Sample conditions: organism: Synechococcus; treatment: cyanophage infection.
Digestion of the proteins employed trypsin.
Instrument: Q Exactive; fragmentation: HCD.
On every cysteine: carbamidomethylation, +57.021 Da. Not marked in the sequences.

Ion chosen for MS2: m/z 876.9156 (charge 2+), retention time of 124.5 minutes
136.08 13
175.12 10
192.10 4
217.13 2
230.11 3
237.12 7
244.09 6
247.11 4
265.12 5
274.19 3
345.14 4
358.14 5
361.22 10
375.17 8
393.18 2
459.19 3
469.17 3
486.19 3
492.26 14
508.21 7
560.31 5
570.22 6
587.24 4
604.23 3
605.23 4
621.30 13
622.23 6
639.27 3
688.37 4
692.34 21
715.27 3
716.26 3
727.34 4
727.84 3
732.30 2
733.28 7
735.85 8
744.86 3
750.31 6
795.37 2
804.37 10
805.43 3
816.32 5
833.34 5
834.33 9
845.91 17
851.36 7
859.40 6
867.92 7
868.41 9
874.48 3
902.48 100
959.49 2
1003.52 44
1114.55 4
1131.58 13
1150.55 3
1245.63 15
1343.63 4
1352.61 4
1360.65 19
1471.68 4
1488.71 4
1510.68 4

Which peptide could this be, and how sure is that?
YTQDNQTPIAEMSVR, 99%

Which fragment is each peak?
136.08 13 Y immonium
175.12 10 y1
192.10 4 ?
217.13 2 ?
230.11 3 internal TQ
237.12 7 a2
244.09 6 internal QD
247.11 4 b2-H2O
265.12 5 b2
274.19 3 y2
345.14 4 internal TQD
358.14 5 internal QDN
361.22 10 y3
375.17 8 b3-H2O
393.18 2 b3
459.19 3 internal TQDN
469.17 3 ?
486.19 3 internal QDNQ
492.26 14 y4
508.21 7 b4
560.31 5 ?
570.22 6 ?
587.24 4 ?
604.23 3 b5-H2O
605.23 4 b5-NH3
621.30 13 y5
622.23 6 ?
639.27 3 ?
688.37 4 ?
692.34 21 y6
715.27 3 ?
716.26 3 ?
727.34 4 ?
727.84 3 ?
732.30 2 b6-H2O
733.28 7 b6-NH3
735.85 8 y13-H2O++
744.86 3 y13++
750.31 6 b6
795.37 2 ?
804.37 10 ?
805.43 3 y7
816.32 5 ?
833.34 5 b7-H2O
834.33 9 b7-NH3
845.91 17 ?
851.36 7 b7
859.40 6 ?
867.92 7 prec-H2O++
868.41 9 prec-NH3++
874.48 3 ?
902.48 100 y8
959.49 2 ?
1003.52 44 y9
1114.55 4 y10-NH3
1131.58 13 y10
1150.55 3 ?
1245.63 15 y11
1343.63 4 y12-NH3
1352.61 4 ?
1360.65 19 y12
1471.68 4 y13-NH3
1488.71 4 y13
1510.68 4 ?
Likely also present: FPSASDM(ox)ESVQGSIQR (2+), giving y5 at 560.31, y6 at 688.37, y8 at 874.48, y10 at 1150.55, y12 at 1352.61, y14 at 1510.68